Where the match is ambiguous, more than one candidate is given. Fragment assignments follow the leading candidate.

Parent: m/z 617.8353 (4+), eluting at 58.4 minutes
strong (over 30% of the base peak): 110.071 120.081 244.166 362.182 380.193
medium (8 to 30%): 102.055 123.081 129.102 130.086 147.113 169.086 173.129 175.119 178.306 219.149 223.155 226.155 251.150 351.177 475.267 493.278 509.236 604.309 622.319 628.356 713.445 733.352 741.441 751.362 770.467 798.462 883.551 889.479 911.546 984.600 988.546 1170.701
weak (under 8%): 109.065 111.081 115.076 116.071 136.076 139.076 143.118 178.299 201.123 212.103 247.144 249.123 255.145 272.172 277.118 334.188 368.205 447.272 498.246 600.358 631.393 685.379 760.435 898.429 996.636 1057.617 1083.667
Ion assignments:
* 147.113 = y(1) +K
* 244.166 = y(2) +P
* 984.600 = y(8)
* 380.193 = b(3) +ELH
* 493.278 = b(4) +I
* 247.144 = b(4) 2+
* 622.319 = b(5) +E
* 751.362 = b(6) +E
* 898.429 = b(7) +F
* 129.102 = y(1)-H2O
* 130.086 = y(1)-NH3
* 226.155 = y(2)-H2O
* 362.182 = b(3)-H2O
* 475.267 = b(4)-H2O
* 604.309 = b(5)-H2O
* 733.352 = b(6)-H2O
* 102.055 = a(1)
* 173.129 = SL-CO internal
* 201.123 = SL internal
* 212.103 = PN internal
* 223.155 = LH-CO internal
* 249.123 = EF-CO internal
* 251.150 = LH internal
* 277.118 = EF internal
* 368.205 = PNR internal
* 509.236 = HIEE internal
* 628.356 = PNRFL internal
* 741.441 = PNRFLI internal
* 110.071 = imm H
* 120.081 = imm F
Best match: ELHIEEFESSLGLPNRFLIPK, 90%
Error: +0.4 ppm
Bonds covered: 8 of 20
Protein: Tyrosinase copper-binding domain-containing protein (O3P69_015327, A0AAW0T6A2)
Protein positions: 575-595
Species: Scylla paramamosain
Observed mass: 2467.312 Da
Order not fixed by the main ion series: E1-H3, E8-L13, P14-I19

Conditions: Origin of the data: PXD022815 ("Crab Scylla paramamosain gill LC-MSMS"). Species sampled: Scylla paramamosain. The sample was digested using trypsin. Data were collected with HCD fragmentation on Orbitrap Fusion Lumos.